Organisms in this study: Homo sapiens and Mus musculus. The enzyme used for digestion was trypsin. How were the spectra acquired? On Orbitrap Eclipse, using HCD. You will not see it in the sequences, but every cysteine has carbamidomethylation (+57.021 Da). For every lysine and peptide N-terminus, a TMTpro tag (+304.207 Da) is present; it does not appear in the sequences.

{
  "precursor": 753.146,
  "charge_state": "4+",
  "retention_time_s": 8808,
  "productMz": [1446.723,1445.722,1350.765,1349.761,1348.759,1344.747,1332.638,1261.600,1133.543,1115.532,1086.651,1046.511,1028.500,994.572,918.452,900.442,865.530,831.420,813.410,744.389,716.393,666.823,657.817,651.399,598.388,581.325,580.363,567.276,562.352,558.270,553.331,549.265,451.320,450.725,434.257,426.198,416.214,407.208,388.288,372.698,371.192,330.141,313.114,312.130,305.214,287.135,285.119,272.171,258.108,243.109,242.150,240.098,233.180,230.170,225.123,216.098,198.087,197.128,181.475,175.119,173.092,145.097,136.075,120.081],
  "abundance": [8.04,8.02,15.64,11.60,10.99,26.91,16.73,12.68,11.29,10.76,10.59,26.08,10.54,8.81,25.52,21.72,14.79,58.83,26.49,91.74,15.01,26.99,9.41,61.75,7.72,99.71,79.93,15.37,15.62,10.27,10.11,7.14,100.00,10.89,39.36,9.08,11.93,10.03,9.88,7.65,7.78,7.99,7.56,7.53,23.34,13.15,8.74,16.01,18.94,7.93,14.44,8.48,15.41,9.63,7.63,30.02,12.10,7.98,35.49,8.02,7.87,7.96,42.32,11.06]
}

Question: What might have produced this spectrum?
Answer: EFYSSQSQALQNSLQELTAEK (99%)

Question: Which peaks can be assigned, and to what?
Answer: 120.081: F immonium; 136.075: Y immonium; 145.097: internal-TA-CO; 173.092: internal-TA; 198.087: internal-SQ-H2O; 216.098: internal-SQ; 240.098: internal-QE-H2O; 242.150: internal-LQ; 243.109: internal-QN; 258.108: internal-QE; 287.135: internal-SQA; 305.214: tag ion; 312.130: internal-QNS-H2O; 330.141: internal-QNS; 371.192: internal-LQE; 434.257: b1; 451.320: y1; 553.331: a2; 562.352: y2-H2O; 580.363: y2; 581.325: b2; 651.399: y3; 716.393: a3; 744.389: b3; 813.410: b4-H2O; 831.420: b4; 865.530: y5; 900.442: b5-H2O; 918.452: b5; 994.572: y6; 1028.500: b6-H2O; 1046.511: b6; 1115.532: b7-H2O; 1133.543: b7; 1261.600: b8; 1332.638: b9; 1445.722: b10; 1446.723: b10 13C

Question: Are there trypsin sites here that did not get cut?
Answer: No missed cleavages.

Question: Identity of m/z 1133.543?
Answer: For m/z 1133.543, the assignment is b7: the first 7 residues (EFYSSQS), charge 1+.

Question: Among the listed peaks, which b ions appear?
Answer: b1, b2, b3, b4, b5, b6, b7, b8, b9 and b10.

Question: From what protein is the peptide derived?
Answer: Pleckstrin homology domain-containing family D member 1 (PLEKHD1, A6NEE1, Homo sapiens), residues 324 to 344; it is shared, with other genes numbering 1.